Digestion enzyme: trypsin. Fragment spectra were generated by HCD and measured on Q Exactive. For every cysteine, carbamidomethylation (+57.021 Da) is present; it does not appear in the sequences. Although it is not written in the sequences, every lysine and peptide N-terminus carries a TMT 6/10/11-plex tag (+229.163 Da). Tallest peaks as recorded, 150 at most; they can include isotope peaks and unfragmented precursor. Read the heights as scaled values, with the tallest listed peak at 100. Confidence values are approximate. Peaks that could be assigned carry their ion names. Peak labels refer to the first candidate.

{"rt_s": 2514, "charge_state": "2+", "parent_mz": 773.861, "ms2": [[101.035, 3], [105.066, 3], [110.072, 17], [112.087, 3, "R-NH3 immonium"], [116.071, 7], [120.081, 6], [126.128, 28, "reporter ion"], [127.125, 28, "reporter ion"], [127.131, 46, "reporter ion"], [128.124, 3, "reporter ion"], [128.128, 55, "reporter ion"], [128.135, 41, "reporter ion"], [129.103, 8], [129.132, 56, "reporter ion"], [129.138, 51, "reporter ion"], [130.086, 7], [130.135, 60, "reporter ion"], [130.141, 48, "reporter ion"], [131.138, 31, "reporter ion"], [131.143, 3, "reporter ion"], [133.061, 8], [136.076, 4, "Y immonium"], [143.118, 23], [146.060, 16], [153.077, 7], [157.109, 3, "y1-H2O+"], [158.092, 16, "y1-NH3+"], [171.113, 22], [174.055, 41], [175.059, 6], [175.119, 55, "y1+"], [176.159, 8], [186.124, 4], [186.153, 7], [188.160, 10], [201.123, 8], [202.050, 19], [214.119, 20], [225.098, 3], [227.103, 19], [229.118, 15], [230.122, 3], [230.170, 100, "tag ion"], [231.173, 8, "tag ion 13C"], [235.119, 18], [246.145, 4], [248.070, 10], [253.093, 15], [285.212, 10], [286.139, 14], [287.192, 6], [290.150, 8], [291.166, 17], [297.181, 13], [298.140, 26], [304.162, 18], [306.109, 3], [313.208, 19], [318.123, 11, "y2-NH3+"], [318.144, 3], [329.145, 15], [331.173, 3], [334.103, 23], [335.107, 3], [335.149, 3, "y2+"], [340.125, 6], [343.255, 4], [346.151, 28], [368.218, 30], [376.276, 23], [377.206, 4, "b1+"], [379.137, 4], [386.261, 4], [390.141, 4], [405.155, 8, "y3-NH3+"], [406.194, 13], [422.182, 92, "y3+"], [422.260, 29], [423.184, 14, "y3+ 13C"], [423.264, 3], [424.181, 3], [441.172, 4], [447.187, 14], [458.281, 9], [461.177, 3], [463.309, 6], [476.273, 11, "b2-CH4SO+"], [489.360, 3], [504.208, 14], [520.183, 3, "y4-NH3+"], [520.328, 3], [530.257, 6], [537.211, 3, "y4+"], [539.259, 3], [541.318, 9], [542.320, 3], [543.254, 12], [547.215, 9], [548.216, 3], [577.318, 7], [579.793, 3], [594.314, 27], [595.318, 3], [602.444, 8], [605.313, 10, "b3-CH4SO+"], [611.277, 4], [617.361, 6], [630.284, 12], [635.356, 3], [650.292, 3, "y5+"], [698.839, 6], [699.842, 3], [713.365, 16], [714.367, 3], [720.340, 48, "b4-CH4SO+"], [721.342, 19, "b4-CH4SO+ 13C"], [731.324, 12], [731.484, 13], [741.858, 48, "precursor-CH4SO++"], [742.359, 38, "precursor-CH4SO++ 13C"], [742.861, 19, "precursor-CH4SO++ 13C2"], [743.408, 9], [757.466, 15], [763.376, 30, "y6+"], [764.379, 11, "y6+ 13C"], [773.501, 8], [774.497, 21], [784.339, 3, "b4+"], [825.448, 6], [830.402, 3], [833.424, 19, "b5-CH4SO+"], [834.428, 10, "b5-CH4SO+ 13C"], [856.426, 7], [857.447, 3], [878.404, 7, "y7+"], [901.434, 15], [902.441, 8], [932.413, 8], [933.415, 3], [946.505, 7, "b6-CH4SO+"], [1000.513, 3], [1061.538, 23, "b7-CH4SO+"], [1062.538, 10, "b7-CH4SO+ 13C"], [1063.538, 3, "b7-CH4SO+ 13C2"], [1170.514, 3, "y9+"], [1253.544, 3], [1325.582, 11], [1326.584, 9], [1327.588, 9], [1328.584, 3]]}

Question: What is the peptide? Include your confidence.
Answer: M(ox)YEDLLDSCR - very strong

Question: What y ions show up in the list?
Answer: y1, y2, y3, y4, y5, y6, y7 and y9.

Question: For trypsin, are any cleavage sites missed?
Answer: No missed cleavages.

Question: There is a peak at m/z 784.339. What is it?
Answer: m/z: 784.339 | Ion: b4+ | Description: the first 4 residues (MYED), charge 1+